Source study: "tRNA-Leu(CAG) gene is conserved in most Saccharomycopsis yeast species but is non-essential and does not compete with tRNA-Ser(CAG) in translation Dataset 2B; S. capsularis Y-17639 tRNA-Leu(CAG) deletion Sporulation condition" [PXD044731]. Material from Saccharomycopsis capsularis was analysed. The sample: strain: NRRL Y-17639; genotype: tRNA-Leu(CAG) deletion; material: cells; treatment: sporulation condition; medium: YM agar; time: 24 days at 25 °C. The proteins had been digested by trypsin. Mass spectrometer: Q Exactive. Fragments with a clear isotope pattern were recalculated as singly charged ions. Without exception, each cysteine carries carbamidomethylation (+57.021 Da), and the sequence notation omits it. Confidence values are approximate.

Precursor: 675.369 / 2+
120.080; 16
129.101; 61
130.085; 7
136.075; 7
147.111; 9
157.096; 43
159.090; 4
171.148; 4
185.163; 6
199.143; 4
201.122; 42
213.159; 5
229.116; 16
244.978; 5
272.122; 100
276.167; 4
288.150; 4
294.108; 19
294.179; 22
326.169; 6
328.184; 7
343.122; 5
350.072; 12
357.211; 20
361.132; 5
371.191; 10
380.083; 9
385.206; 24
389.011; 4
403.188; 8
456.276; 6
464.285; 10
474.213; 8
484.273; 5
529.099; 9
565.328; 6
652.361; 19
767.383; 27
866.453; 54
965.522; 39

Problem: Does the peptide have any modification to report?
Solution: None to report.

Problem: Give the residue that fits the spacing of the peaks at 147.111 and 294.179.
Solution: The two peaks differ by 147.068; this matches phenylalanine (F), residue mass 147.068.

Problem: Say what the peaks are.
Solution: y1 +K (147.111), y2 +F (294.179), y8 (866.453), y9 +V (965.522), b2 +GV (157.096), b3 +D (272.122), b4 +I (385.206), b5 +V (484.273), y1-NH3 (130.085), y2-H2O (276.167), a2 (129.101), a4 (357.211), a5 (456.276), internal IV-CO (185.163), internal DI-CO (201.122), internal IV (213.159), internal DI (229.116), internal VDI (328.184), internal DSTG (361.132), imm(F) (120.080)

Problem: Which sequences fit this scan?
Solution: GVDIVIDSTGVFK
Probability correct: 99%

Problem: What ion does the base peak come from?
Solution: At m/z 272.122 the ion is b3, which denotes the first 3 residues (GVD), charge 1+.